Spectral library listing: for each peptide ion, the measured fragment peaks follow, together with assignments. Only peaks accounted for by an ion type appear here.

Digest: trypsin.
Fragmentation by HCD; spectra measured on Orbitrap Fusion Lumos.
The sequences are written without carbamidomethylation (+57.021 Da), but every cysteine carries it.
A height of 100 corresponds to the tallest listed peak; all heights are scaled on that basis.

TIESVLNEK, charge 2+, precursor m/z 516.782
Ion at 86.0967, int. 27.2 L/I immonium
Ion at 187.1444, int. 100.0 a2
Ion at 215.1394, int. 18.6 b2
Ion at 258.1451, int. 6.3 y2-H2O
Ion at 276.1558, int. 12.4 y2
Ion at 390.1992, int. 7.3 y3
Ion at 503.2836, int. 7.0 y4
Ion at 689.3836, int. 13.8 y6
Ion at 800.4152, int. 6.2 y7-H2O
Ion at 818.4258, int. 38.5 y7
Posterior probability: 0.99

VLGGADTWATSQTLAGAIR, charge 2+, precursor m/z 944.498
Ion at 175.1188, int. 18.4 y1
Ion at 185.1650, int. 32.0 a2
Ion at 213.1599, int. 12.9 b2
Ion at 228.1346, int. 6.9 internal LGG
Ion at 288.2036, int. 9.4 y2
Ion at 299.1717, int. 9.5 internal LGGA
Ion at 301.1146, int. 19.7 internal GGAD
Ion at 416.2623, int. 28.2 y4
Ion at 487.2995, int. 28.8 y5
Ion at 513.2682, int. 9.2 b6
Ion at 596.3052, int. 9.6 b7-H2O
Ion at 600.3838, int. 11.6 y6
Ion at 614.3157, int. 8.3 b7
Ion at 701.4312, int. 18.8 y7
Ion at 782.3827, int. 8.1 b8-H2O
Ion at 829.4897, int. 12.7 y8
Ion at 916.5215, int. 46.9 y9
Ion at 1017.5692, int. 79.2 y10
Ion at 1070.5958, int. 6.8 y11-H2O
Ion at 1071.5944, int. 7.2 y11-H2O iso1
Ion at 1088.6068, int. 100.0 y11
Ion at 1274.6871, int. 49.2 y12
Ion at 1375.7344, int. 19.6 y13
Ion at 1490.7612, int. 15.4 y14
Ion at 1675.8436, int. 6.8 y17
Posterior probability: 0.99